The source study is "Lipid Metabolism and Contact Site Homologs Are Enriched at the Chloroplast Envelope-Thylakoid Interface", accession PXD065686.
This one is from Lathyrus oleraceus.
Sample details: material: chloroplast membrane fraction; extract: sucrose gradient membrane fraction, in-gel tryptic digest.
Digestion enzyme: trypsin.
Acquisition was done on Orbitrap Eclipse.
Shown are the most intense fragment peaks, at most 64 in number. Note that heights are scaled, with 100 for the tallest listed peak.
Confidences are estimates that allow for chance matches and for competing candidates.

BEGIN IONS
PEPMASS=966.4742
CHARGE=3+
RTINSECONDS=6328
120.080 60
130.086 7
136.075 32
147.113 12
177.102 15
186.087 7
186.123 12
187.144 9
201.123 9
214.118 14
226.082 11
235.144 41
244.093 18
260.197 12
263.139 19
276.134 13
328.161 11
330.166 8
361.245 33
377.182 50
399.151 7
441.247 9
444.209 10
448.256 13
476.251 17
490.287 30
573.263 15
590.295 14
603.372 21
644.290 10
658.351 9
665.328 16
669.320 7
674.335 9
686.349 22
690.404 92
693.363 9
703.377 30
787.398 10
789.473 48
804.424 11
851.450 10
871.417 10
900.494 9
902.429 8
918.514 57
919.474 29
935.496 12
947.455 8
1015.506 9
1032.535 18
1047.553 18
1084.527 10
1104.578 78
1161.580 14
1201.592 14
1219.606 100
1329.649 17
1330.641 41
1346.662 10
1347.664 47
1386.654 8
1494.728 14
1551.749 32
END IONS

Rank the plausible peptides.
YVNVNLTDIENAGFQDGEEVSLETLK
Estimated probability: 0.99

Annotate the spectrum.
1219.606	y11
690.404	y6
1104.578	y10
120.080	immonium F
918.514	y8
377.182	b3
789.473	y7
1347.664	y12
1330.641	y12-NH3
235.144	a2
361.245	y3
136.075	immonium Y
1551.749	y14
703.377	b6
490.287	y4
686.349	b6-NH3
603.372	y5
263.139	b2
1047.553	y9
1032.535	b9
244.093	int EN
476.251	b4
665.328	y12-H2O^2+
573.263	b5-NH3
1201.592	y11-H2O
1161.580	b10
590.295	b5
214.118	int VN
1494.728	y13
448.256	a4
276.134	int FQ
147.113	y1
260.197	y2
186.123	int VN-CO
804.424	b7
226.082	int EN-H2O
328.161	int NVN
787.398	b7-NH3
444.209	int NLTD
1346.662	b12
674.335	y12^2+
1015.506	b9-NH3
441.247	int NVNL
201.123	int SL
1386.654	b13-NH3
902.429	b8-NH3
330.166	int LTD
130.086	y1-NH3
186.087	int NA

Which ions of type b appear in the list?
b2, b3, b4, b5, b6, b7, b9, b10 and b12.